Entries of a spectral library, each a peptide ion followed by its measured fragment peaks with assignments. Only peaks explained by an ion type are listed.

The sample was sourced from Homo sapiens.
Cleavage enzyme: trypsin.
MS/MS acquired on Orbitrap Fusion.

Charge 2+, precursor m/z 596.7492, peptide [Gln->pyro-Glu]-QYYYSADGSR
#1 136.076; 100 "imm. Y"
#2 175.119; 8 "y1"
#3 247.108; 6 "a2"
#4 251.104; 5 "internal-YS"
#5 299.141; 8 "internal-YY-CO"
#6 319.173; 26 "y3"
#7 327.137; 4 "internal-YY"
#8 410.171; 5 "a3"
#9 434.202; 11 "y4"
#10 438.166; 10 "b3"
#11 505.240; 23 "y5"
#12 574.254; 4 "y6-H2O"
#13 592.272; 70 "y6"
#14 737.333; 4 "y7-H2O"
#15 755.336; 27 "y7"
Assignment confidence: high, 99%

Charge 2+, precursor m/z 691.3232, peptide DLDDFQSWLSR
#1 120.083; 13 "imm. F"
#2 201.125; 100 "a2"
#3 229.119; 22 "b2"
#4 459.181; 15 "b4"
#5 561.315; 17 "y4"
#6 648.355; 35 "y5"
#7 776.406; 25 "y6"
#8 923.472; 15 "y7"
Assignment confidence: high, 99%

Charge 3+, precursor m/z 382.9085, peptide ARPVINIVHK
#1 110.072; 65 "imm. H"
#2 129.104; 23 "y1-H2O"
#3 130.088; 17 "y1-NH3"
#4 147.114; 25 "y1"
#5 169.135; 19 "internal-PV-CO"
#6 197.130; 8 "internal-PV"
#7 209.141; 7 "internal-VH-CO"
#8 211.121; 65 "b2-NH3"
#9 228.149; 33 "b2"
#10 237.136; 34 "internal-VH"
#11 266.163; 24 "y2-H2O"
#12 284.174; 36 "y2"
#13 325.201; 7 "b3"
#14 396.275; 100 "a4"
#15 424.270; 94 "b4"
#16 509.360; 21 "a5"
#17 537.352; 14 "b5"
#18 623.406; 6 "a6"
#19 651.402; 15 "b6"
Assignment confidence: high, 99%

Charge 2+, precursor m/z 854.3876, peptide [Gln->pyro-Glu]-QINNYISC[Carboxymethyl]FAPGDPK
#1 120.082; 15 "imm. F"
#2 129.102; 13 "y1-H2O"
#3 136.076; 9 "imm. Y"
#4 147.113; 17 "y1"
#5 197.130; 12 "a2"
#6 213.087; 11 "internal-DP"
#7 226.156; 11 "y2-H2O"
#8 229.094; 10 "internal-NN"
#9 244.166; 74 "y2"
#10 270.110; 16 "internal-PGD"
#11 339.169; 14 "b3"
#12 425.215; 17 "a4"
#13 453.212; 40 "b4"
#14 467.162; 15 "internal-SC[Carboxymethyl]FA"
#15 513.270; 79 "y5"
#16 584.308; 17 "y6"
#17 616.276; 100 "b5"
#18 712.337; 11 "b6-NH3"
#19 729.359; 15 "b6"
#20 979.431; 31 "y9"
#21 1092.512; 17 "y10"
Assignment confidence: high, 99%